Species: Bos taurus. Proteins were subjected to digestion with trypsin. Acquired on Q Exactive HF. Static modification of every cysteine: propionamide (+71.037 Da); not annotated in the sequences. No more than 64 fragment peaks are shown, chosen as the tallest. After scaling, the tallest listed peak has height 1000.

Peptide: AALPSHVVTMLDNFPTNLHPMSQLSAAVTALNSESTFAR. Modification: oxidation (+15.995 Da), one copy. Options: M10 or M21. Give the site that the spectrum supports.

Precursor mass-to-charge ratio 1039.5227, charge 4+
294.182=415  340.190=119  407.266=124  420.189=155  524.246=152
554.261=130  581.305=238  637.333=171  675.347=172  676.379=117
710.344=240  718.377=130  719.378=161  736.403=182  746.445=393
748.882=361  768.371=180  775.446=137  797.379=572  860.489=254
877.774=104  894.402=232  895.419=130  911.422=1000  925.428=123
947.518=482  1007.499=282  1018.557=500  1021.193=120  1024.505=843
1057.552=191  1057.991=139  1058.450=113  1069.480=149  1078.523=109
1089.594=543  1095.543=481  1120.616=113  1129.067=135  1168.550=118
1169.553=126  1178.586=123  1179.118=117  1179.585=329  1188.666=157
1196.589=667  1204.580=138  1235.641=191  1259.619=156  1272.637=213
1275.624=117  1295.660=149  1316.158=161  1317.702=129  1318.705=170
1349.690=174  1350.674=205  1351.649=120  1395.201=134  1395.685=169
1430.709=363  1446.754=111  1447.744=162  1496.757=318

b14++ at 748.882, b12+ at 1235.641 and b14+ at 1496.757 can be matched with the modification on M21, but not with it on M10. Site: M21. Peptide: AALPSHVVTMLDNFPTNLHPM[Oxidation]SQLSAAVTALNSESTFAR.

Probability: 0.99
Marked peaks:
ion	m/z
y8+	911.422
y9+	1024.505
y11+	1196.589
y7+	797.379
y10+	1095.543
b27++	1430.709
b14++	748.882
b14+	1496.757
y6+	710.344
y5+	581.305
y8-NH3+	894.402
y24-H2O++	1272.637
b25-H2O++	1350.674
b12+	1235.641
b13+	1349.690
b13++	675.347
b24++	1316.158
y14++	719.378
b23++	1259.619
y12+	1295.660
b8+	775.446
b26++	1395.201
y11-H2O+	1178.586
b7+	676.379
b11+	1120.616
y10-NH3+	1078.523
b24+++	877.774